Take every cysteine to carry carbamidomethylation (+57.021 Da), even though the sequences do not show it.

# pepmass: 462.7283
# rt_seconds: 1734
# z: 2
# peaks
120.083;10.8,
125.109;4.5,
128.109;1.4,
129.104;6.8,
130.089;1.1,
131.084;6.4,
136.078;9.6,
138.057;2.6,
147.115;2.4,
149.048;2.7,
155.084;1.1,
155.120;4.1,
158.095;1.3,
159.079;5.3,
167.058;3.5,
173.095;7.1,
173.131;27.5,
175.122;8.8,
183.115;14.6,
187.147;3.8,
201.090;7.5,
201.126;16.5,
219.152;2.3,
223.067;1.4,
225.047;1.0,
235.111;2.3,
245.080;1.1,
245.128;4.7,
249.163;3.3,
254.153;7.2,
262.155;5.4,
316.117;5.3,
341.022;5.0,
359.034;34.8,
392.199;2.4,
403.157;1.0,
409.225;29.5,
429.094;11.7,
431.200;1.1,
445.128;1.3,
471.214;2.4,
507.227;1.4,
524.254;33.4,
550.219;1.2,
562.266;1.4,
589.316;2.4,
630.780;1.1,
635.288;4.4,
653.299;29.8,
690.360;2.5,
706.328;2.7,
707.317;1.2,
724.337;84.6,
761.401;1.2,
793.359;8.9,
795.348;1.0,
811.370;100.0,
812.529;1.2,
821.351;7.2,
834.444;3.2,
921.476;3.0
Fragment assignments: y(1) at 175.122; y(2) at 262.155; y(3) at 409.225; y(4) at 524.254; y(5) at 653.299; y(6) at 724.337; y(7) at 811.370; b(2) at 201.126; y(1)-17 at 158.095; y(2)-17 at 245.128; y(3)-17 at 392.199; y(4)-17 at 507.227; y(5)-18 at 635.288; y(6)-18 at 706.328; y(6)-17 at 707.317; y(7)-18 at 793.359; b(2)-18 at 183.115; b(3)-18 at 254.153; a(2) at 173.131; int(SA-28) at 131.084; int(SA) at 159.079; int(AE-28) at 173.095; int(AE) at 201.090; int(FS) at 235.111; int(ED) at 245.080; int(AED) at 316.117; F immonium at 120.083
Assignment: LSAEDFSR (prob. 99%)
Calculated monoisotopic mass: 923.4349 Da; Share of listed intensity explained: 76%; Bond coverage: 7 of 7; Protein's organism: Homo sapiens; Measured neutral mass: 923.442 Da; Stretches of unproven order: none

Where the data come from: The sample originates from Homo sapiens. Note that fragmentation was by HCD.